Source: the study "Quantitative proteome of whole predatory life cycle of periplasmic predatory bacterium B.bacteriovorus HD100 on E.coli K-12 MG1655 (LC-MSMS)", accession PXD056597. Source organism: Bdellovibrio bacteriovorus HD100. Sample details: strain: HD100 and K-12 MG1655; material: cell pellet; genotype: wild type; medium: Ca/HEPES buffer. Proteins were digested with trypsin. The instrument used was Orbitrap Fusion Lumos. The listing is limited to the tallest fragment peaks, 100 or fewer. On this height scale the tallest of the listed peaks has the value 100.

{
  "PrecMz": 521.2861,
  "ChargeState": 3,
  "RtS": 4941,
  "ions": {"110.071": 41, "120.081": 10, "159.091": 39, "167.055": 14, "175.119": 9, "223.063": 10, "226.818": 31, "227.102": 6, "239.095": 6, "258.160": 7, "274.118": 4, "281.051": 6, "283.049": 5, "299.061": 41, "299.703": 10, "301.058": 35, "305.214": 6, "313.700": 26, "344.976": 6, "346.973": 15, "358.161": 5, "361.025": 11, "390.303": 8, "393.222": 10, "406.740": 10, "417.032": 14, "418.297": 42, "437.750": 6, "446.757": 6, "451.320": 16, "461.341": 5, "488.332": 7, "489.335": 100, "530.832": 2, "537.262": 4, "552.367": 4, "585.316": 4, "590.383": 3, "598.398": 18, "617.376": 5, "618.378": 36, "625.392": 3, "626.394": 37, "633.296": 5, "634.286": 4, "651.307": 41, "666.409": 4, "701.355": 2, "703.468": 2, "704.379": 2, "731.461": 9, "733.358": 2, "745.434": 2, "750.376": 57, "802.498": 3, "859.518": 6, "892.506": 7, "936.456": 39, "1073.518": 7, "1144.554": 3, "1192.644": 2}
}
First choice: [TMTpro]-LAHWVEEFAR
Assignment confidence: 99%
Close rivals: none in contention
Formula: C67[13C]7H109N17[15N]2O18 | Calculated monoisotopic mass: 1560.8374 Da | Precursor error: -0.6 ppm | Intensity explained: 60% | Bonds covered: 7 of 9 | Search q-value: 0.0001 | Protein's organism: Bdellovibrio bacteriovorus | Order not fixed by the main ion series: F8-A9
Annotated peaks: 175.119 is y1, 393.222 is y3, 651.307 is y5, 750.376 is y6, 936.456 is y7, 1073.518 is y8, 537.262 is y8^2+, 1144.554 is y9, 418.297 is b1, 489.335 is b2, 626.394 is b3, 313.700 is b3^2+, 406.740 is b4^2+, 585.316 is b7^2+, 633.296 is y5-H2O, 634.286 is y5-NH3, 390.303 is a1, 461.341 is a2, 598.398 is a3, 358.161 is int(VEE), 110.071 is H immonium, 120.081 is F immonium, 159.091 is W immonium, 305.214 is intact tag
Probable second peptide in the scan: [TMTpro]-IAELAGFSVPENTK[TMTpro], 4+, precursor 521.80. Ions: 451.320 is y1, 552.367 is y2, 618.378 is b3, 666.409 is y3, 731.461 is b4, 802.498 is b5, 859.518 is b6, 892.506 is y5